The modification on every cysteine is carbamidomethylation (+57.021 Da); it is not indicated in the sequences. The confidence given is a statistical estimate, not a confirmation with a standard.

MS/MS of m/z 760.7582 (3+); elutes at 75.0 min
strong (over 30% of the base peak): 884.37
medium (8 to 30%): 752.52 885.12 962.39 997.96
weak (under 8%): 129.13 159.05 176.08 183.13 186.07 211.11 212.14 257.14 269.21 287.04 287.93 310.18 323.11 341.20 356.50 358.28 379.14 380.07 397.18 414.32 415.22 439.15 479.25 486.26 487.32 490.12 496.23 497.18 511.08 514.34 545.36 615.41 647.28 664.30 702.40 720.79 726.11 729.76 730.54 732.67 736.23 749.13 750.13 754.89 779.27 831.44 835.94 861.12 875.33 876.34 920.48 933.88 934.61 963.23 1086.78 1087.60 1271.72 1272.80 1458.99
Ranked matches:
  TGQAGVPLVSVNADKLDVEVLR (confidence 0.99)
Chemical formula: C99H170N28O33 | Precursor mass error: +1.9 ppm | From protein: Alpha-2-macroglobulin family protein (KEC54_08140, A0AAX3WL24) | Position in protein: 314-335 | Organism: Methylorubrum extorquens | Neutral mass: 2279.253 Da
Peak annotations: 615.41 y5+, 730.54 y6+, 1086.78 y9+, 1271.72 y11+, 779.27 y14++, 884.37 y16++, 933.88 y17++, 962.39 y18++, 997.96 y19++, 159.05 b2+, 287.04 b3+, 358.28 b4+, 514.34 b6+, 269.21 b3-H2O+, 341.20 b4-NH3+, 397.18 b5-H2O+

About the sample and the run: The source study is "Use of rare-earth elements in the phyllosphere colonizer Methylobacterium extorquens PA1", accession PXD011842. The sample was obtained from Methylorubrum extorquens PA1. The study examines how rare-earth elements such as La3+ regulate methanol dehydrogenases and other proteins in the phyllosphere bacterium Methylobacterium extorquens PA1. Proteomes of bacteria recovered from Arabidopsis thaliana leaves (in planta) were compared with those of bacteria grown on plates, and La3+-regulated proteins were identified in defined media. enzyme=trypsin. Setup: Orbitrap Fusion, HCD. Fragment masses are of low resolution, good to about 0.5 m/z.